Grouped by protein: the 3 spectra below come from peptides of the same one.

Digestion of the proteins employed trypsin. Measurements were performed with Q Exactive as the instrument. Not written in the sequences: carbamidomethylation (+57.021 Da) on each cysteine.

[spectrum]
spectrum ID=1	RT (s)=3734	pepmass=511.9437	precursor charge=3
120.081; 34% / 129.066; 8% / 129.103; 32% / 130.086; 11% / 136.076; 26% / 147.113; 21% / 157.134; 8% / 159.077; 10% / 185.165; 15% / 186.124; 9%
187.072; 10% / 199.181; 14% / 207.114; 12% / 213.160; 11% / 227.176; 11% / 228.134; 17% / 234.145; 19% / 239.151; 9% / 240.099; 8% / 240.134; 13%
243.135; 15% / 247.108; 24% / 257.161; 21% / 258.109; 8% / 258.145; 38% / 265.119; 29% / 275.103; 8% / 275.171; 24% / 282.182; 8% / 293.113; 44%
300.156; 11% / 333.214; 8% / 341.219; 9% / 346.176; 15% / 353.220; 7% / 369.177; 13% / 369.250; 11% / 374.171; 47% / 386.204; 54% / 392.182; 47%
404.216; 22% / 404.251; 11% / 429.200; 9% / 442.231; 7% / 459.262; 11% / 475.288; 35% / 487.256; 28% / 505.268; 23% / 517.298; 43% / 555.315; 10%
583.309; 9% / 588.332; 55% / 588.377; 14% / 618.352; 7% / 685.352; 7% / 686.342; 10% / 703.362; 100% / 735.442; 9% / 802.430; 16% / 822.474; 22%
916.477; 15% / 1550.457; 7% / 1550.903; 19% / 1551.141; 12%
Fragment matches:
703.362: y6
588.332: y5
386.204: y3-18
392.182: b3
374.171: b3-18
293.113: b2
517.298: y4
258.145: y2-17
129.103: y1-18
265.119: a2
487.256: b4-18
136.076: imm Y
275.171: y2
505.268: b4
404.216: y3
147.113: y1
228.134: int LN
802.430: y7
185.165: int VI-28
916.477: y8
243.135: int LE
199.181: int IL-28
130.086: y1-17
300.156: int DAL
213.160: int VI
227.176: int IL
187.072: int DA
159.077: int DA-28
686.342: y6-17
341.219: int ILN
429.200: int DALE
240.099: int EQ-18
258.109: int EQ
275.103: b2-18
442.231: int LNVD
685.352: y6-18
618.352: b5
Suggested sequence: EYVILNVDALEQK (very high, 99%)
Apparently also in the isolation window: QKTELLSFIAAVSK, charge 3, m/z 512.30; its peaks: y2 234.145, b2 257.161, y3 333.214, y4 404.251, y5 475.288, y7 735.442, y8 822.474

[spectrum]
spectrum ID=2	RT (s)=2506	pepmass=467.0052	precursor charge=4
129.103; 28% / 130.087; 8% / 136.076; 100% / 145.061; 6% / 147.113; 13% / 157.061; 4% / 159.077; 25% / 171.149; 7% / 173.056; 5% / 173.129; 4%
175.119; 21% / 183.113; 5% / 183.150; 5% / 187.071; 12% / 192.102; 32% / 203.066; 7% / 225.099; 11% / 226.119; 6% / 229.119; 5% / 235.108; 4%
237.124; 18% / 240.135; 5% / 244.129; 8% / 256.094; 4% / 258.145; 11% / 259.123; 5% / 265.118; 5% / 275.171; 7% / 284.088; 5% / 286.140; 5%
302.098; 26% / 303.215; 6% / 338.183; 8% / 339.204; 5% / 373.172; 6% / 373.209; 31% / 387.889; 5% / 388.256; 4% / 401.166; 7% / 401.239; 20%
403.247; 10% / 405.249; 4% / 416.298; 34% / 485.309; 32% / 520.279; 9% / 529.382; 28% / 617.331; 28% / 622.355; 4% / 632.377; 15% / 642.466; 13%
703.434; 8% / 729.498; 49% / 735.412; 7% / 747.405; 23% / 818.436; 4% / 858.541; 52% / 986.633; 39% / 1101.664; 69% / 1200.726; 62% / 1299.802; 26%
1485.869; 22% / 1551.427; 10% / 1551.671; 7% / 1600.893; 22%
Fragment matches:
136.076: imm Y
1101.664: y9
1200.726: y10
858.541: y7
729.498: y6
986.633: y8
416.298: y3
485.309: y8-17^2
529.382: y4
1299.802: y11
302.098: int DGE
159.077: int GE-28
1600.893: y14
1485.869: y13
175.119: y1
237.124: a2
642.466: y5
187.071: int GE
258.145: int KE
244.129: int DK
401.166: int DGEV
373.172: int DKE
145.061: int DG-28
303.215: y2
240.135: int KE-18
173.056: int DG
286.140: int GEV
284.088: int DGE-18
229.119: int EV
265.118: b2
Suggested sequence: YTDGEVVDKESLILKR (very high, 99%)

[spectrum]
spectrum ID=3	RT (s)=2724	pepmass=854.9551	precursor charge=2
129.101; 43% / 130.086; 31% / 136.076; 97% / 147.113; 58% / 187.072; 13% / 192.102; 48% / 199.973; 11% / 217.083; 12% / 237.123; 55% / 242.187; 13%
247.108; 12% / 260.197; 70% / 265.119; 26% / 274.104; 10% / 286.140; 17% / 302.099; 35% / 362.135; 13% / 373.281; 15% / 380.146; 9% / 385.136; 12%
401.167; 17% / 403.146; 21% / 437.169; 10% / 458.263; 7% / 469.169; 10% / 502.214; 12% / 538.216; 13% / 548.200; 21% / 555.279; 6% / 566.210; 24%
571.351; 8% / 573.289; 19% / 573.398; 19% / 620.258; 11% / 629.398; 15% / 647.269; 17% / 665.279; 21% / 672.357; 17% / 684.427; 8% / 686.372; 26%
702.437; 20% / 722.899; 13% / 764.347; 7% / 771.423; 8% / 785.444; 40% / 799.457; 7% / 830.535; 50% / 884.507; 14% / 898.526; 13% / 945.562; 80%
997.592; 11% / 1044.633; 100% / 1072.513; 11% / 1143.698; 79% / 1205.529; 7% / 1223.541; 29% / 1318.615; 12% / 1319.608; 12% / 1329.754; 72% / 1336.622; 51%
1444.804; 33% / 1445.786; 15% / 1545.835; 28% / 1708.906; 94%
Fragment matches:
1044.633: y9
136.076: imm Y
1708.906: precursor
945.562: y8
1143.698: y10
1329.754: y12
260.197: y2
147.113: y1
237.123: a2
1336.622: b12
830.535: y7
129.101: y1-18
302.099: int DGE
1444.804: y13
130.086: y1-17
1223.541: b11
1545.835: y14
265.119: b2
566.210: b5
548.200: b5-18
665.279: b6
403.146: int TDGE
702.437: y6
573.398: y5
647.269: b6-18
401.167: int DGEV
286.140: int GEV
373.281: y3
242.187: y2-18
538.216: a5
722.899: y13^2
362.135: b3-18
187.072: int GE
217.083: int TD
1319.608: b12-17
247.108: b2-18
1318.615: b12-18
437.169: b4
274.104: int TDG
380.146: b3
684.427: y6-18
764.347: b7
458.263: int KESL
1205.529: b11-18
Suggested sequence: YTDGEVVDKESLILK (very high, 99%)

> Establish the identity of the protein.
Large ribosomal subunit protein uL15 (rplO, A0A0B7GXM8, Treponema phagedenis).

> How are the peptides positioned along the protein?
EYVILNVDALEQK (74-86), YTDGEVVDKESLILK (87-101), YTDGEVVDKESLILKR (87-102).

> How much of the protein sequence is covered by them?
They account for 29 of the protein's 150 residues (19%).